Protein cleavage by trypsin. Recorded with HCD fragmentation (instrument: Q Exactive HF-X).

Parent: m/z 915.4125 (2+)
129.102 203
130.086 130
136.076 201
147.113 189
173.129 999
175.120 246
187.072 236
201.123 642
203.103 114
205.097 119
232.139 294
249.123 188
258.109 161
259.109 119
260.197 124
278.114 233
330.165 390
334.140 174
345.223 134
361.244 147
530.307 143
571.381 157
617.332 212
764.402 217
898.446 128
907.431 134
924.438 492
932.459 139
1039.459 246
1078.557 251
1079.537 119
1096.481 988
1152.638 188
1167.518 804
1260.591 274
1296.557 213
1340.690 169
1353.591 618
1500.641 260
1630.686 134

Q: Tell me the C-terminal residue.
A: Arginine, symbol R.

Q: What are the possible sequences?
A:
1. SIEFGEAGDC[+57.0215]FSANLGR (confidence 0.99)

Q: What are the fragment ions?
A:
ion	m/z
y1	175.12
y2	232.14
y3	345.22
y5	530.31
y6	617.33
y7	764.40
y8	924.44
y9	1039.46
y10	1096.48
y11	1167.52
y12	1296.56
y13	1353.59
y14	1500.64
b2	201.12
b3	330.17
a2	173.13
GE internal	187.07
FG internal	205.10
GEA internal	258.11
EFG internal	334.14

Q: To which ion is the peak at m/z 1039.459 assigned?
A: It is y9 at m/z 1039.459: the last 9 residues (DCFSANLGR), charge 1+.

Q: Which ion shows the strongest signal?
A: The peak at m/z 173.129 is a2: the first 2 residues (SI), charge 1+, minus CO.